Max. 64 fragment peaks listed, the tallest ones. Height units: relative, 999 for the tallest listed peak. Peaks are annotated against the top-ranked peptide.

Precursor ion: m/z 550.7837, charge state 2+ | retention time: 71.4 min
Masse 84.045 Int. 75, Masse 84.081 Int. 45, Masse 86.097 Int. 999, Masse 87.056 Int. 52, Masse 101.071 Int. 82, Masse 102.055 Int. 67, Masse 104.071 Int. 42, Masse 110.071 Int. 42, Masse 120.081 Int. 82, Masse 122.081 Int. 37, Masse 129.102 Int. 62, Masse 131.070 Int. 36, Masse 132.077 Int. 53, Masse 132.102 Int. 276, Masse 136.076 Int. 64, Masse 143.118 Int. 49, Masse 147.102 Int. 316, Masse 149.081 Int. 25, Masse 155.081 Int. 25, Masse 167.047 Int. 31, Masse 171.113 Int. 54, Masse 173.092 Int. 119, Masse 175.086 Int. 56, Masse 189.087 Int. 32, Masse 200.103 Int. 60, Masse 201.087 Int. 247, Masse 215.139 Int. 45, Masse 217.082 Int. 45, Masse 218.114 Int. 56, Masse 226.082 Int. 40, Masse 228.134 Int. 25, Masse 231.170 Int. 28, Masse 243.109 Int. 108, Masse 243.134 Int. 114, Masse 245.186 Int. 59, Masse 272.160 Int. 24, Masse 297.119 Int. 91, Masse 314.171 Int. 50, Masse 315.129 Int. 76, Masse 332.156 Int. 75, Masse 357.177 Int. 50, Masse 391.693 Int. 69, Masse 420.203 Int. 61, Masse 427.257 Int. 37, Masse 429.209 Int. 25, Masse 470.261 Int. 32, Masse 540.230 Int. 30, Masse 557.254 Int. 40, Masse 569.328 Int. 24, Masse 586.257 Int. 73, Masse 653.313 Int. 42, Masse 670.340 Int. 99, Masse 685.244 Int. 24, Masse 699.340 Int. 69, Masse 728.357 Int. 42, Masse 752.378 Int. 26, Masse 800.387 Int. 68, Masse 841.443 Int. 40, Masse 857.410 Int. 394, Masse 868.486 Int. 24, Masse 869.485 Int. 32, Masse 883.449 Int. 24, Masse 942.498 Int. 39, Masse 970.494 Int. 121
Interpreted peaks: 218.114 (y2); 332.156 (y3); 201.087 (b2); 314.171 (b3); 557.254 (b5); 670.340 (b6); 883.449 (b8); 200.103 (y2-H2O); 315.129 (y3-NH3); 540.230 (b5-NH3); 653.313 (b6-NH3); 752.378 (b7-NH3); 173.092 (a2); 357.177 (int(LEN)); 470.261 (int(LENL)); 84.045 (imm. E-H2O); 86.097 (imm. L/I); 87.056 (imm. N); 101.071 (imm. Q); 102.055 (imm. E)
Top candidate: AELENLVNQA, 0.99
PTMs: none
Formula: C46H77N13O18
Error: +1.7 ppm
Share of listed intensity explained: 43%
Protein's organism: Homo sapiens

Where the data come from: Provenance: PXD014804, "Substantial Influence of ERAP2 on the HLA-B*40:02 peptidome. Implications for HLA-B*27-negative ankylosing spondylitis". The sample derives from Homo sapiens. Sample details: strain: HMy2.C1R transfected with HLA-B*40:02; material: B lymphoblastoid cells; extract: HLA class I-bound peptides (W6/32 immunoaffinity, acid elution). Prep note: protease digestion skipped. Peptides were fragmented with HCD and the spectra were recorded on Q Exactive.